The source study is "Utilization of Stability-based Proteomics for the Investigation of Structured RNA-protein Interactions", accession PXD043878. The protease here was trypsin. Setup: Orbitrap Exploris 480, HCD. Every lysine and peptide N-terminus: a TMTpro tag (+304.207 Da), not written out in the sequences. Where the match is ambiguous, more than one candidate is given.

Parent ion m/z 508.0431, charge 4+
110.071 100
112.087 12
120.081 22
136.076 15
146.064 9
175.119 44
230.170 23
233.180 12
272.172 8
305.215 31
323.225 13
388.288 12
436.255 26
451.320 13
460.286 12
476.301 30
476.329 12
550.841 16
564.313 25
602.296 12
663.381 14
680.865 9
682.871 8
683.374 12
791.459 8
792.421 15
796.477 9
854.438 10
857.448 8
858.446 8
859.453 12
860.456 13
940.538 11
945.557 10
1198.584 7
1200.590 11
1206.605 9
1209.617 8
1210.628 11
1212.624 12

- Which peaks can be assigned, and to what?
  y1 +R = 175.119 | y2 +P = 272.172 | y7^2 = 550.841 | b1 +M = 436.255 | b2 +Q = 564.313 | b3 +V = 663.381 | b4 +E = 792.421 | imm(H) = 110.071 | imm(R-17) = 112.087 | whole tag = 305.215

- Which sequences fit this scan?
  MQVEHPEKAVPR (99%)